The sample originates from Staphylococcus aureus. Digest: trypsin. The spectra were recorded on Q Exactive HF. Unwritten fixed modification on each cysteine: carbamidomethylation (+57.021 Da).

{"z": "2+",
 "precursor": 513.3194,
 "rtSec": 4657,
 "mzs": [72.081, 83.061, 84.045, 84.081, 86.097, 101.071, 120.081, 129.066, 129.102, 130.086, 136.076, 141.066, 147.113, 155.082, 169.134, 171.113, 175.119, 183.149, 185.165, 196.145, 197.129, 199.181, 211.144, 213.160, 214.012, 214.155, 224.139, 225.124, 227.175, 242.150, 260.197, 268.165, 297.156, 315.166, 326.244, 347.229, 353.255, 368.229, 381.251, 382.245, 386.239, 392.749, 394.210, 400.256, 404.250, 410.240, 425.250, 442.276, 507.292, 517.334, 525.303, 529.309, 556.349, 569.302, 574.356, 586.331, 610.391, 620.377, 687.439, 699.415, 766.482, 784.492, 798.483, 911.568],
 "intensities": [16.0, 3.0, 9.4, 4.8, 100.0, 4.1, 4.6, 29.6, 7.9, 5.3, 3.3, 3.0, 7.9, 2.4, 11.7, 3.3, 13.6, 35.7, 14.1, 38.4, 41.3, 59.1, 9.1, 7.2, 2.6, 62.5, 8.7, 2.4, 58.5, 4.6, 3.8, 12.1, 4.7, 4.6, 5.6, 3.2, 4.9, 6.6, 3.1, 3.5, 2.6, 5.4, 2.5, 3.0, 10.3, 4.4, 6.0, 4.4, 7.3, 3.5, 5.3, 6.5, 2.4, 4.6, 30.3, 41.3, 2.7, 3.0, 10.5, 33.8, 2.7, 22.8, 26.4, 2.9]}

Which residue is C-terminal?
Lysine, i.e. K.

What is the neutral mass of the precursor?
Result 1024.624 Da; calc: (m/z − 1.00728) × 2.

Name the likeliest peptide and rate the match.
1) QIPIGLGSIK (confidence 99%)

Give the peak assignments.
147.11  y1
260.20  y2
347.23  y3
404.25  y4
517.33  y5
574.36  y6
687.44  y7
784.49  y8
392.75  y8++
242.15  b2
129.10  y1-H2O
130.09  y1-NH3
386.24  y4-H2O
556.35  y6-H2O
766.48  y8-H2O
224.14  b2-H2O
225.12  b2-NH3
101.07  a1
214.16  a2
268.17  internal PIG
315.17  internal GLGS
381.25  internal IPIG
525.30  internal PIGLGS
84.05  imm. Q-NH3
84.08  imm. K-NH3
86.10  imm. L/I